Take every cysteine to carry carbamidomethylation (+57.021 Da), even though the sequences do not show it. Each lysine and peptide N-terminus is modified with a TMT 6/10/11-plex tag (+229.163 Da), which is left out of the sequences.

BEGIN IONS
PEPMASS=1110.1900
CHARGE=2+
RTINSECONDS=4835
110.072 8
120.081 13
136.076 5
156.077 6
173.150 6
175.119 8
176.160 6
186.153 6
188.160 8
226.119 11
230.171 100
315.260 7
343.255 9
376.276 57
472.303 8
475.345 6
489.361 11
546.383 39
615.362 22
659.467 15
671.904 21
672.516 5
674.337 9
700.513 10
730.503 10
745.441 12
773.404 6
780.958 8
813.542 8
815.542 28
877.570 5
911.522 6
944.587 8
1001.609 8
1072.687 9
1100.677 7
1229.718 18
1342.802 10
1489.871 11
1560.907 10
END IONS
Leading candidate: LKDEGVELFAIGIK
How sure: secure
Competing matches: none in contention
Mods: only the fixed ones
Formula: C95[13C]12H178N19[15N]3O27
Calculated mass: 2218.3545 Da
Error: +4.9 ppm
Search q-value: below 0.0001
From protein: Collagen alpha-1(XII) chain (Col12a1, Q60847)
Position in protein: 1323-1336
Order taken from the database: none
Assigned peaks:
mz,ion
120.081,imm. F
230.171,tag ion
315.260,a1
343.255,b1
376.276,y1
489.361,y2
546.383,y3
615.362,b7++
659.467,y4
671.904,b8++
672.516,a2
700.513,b2
730.503,y5
745.441,b9++
780.958,b10++
815.542,b3
877.570,y6
944.587,b4
1001.609,b5
1100.677,b6
1229.718,b7
1342.802,b8
1489.871,b9
1560.907,b10

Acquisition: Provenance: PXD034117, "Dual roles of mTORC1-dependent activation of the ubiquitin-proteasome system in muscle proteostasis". The biological material was derived from Mus musculus. Protease: trypsin. Instrument of acquisition: Q Exactive HF.